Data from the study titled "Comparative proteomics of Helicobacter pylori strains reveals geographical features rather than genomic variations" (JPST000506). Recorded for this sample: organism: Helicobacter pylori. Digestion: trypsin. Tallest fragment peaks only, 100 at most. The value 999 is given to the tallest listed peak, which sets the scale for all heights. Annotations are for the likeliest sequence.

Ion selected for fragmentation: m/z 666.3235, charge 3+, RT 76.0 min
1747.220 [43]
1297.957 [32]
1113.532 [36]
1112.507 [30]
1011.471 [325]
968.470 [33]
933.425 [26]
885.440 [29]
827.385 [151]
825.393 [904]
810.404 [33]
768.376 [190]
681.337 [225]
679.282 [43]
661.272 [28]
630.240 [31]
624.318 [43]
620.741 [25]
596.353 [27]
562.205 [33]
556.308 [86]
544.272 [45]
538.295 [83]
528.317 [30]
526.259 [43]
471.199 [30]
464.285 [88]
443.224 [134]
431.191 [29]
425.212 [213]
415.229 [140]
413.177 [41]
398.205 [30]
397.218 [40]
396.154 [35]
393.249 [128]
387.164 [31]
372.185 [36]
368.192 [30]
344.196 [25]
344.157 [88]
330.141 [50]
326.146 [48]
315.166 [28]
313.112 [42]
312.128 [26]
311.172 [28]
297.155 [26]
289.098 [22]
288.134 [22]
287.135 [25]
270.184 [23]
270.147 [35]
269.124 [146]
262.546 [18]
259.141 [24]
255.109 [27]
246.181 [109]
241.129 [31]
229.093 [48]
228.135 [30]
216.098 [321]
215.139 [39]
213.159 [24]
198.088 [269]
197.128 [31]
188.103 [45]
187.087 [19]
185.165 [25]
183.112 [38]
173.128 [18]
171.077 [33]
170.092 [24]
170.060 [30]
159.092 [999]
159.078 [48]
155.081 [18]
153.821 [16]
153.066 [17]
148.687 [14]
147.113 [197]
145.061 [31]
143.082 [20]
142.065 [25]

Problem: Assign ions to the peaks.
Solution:
y1 +K	147.113
y2 +V	246.181
y3 +F	393.249
y3^2	197.128
y4 +A	464.285
y5 +C[+57.0215]	624.318
y6 +G	681.337
y7 +S	768.376
y8 +G	825.393
y9 +W	1011.471
b3 +AGS	216.098
b4 +A	287.135
b5 +G	344.157
b6 +V	443.224
b7 +I	556.308
b10 +TNN	885.440
b3-18	198.088
b4-18	269.124
b5-18	326.146
b6-18	425.212
b7-18	538.295
b11-18	968.470
a3	188.103
a4	259.141
a6	415.229
a7	528.317
int GS	145.061
int VI-28	185.165
int VI	213.159
int IT	215.139
int AGV	228.135
int NN	229.093
int TW	288.134
int GC[+57.0215]A	289.098
int TNN-18	312.128
int SAGV	315.166
int TNN	330.141
int TNNT	431.191
imm(W)	159.092

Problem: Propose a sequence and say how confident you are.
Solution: AGSAGVITNNTWGSGC[+57.0215]AFVK
Certainty: 0.99
Also possible: none

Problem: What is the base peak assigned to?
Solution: That peak, m/z 159.092, is imm(W): the immonium ion of tryptophan.

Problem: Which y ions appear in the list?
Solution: y1, y2, y3, y4, y5, y6, y7, y8 and y9.

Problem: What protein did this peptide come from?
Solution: Helicobacter outer membrane protein (HPATCC43504_00452, A0AAD1DB07, Helicobacter pylori), residues 410 to 429; the same sequence is also encoded elsewhere (other genes: 24).